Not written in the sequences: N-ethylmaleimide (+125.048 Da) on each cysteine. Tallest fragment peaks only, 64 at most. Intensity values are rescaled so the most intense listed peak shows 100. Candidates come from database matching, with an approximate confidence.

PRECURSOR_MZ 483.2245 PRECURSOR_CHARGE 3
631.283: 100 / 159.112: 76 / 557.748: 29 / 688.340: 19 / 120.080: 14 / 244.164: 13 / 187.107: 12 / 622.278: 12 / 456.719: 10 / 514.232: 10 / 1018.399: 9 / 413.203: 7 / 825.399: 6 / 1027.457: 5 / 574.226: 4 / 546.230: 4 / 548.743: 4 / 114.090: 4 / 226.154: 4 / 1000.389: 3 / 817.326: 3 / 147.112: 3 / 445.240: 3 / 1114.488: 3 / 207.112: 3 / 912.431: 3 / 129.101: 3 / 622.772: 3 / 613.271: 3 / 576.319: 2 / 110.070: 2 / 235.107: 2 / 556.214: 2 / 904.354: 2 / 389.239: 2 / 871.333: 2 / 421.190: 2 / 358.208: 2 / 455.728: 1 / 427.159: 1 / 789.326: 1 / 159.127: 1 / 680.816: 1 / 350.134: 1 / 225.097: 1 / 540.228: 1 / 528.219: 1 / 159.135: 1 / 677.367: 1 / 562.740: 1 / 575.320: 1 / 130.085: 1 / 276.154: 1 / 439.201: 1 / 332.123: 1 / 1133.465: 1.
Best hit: SVFSDSHGWSNPK - secure
Mods: none
Elemental formula: C64H90N18O21
Calculated mass: 1446.6528 Da
Error: -0.8 ppm
Order not fixed by the main ion series: G8-W9
Explained peaks:
631.283: 100 y11++ / 159.112: 76 a2 / 557.748: 29 y10++ / 688.340: 19 y6 / 120.080: 14 immonium F / 244.164: 13 y2 / 187.107: 12 b2 / 622.278: 12 y11-H2O++ / 456.719: 10 y8++ / 514.232: 10 y9++ / 1018.399: 9 n/a / 413.203: 7 y7++ / 825.399: 6 y7 / 1027.457: 5 y9 / 574.226: 4 n/a / 546.230: 4 n/a / 548.743: 4 y10-H2O++ / 114.090: 4 n/a / 226.154: 4 y2-H2O / 1000.389: 3 n/a / 817.326: 3 n/a / 147.112: 3 y1 / 445.240: 3 y4 / 1114.488: 3 y10 / 207.112: 3 int(FS-CO) / 912.431: 3 y8 / 129.101: 3 y1-H2O / 622.772: 3 y11-NH3++ / 613.271: 3 n/a / 576.319: 2 n/a / 110.070: 2 immonium H / 235.107: 2 int(FS) / 556.214: 2 n/a / 904.354: 2 n/a / 389.239: 2 n/a / 871.333: 2 n/a / 421.190: 2 y11+++ / 358.208: 2 y3 / 455.728: 1 n/a / 427.159: 1 int(SDSH) / 789.326: 1 n/a / 159.127: 1 n/a / 680.816: 1 y12++ / 350.134: 1 int(FSD) / 225.097: 1 int(SH) / 540.228: 1 n/a / 528.219: 1 n/a / 159.135: 1 n/a / 677.367: 1 n/a / 562.740: 1 n/a / 575.320: 1 n/a / 130.085: 1 y1-NH3 / 276.154: 1 n/a / 439.201: 1 n/a / 332.123: 1 int(FSD-H2O) / 1133.465: 1 n/a.

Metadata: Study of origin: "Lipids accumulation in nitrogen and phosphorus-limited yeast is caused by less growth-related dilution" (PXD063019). Species in the dataset: Yarrowia lipolytica and Rhodotorula toruloides. The enzyme used for digestion was trypsin. Which fragmentation method? HCD.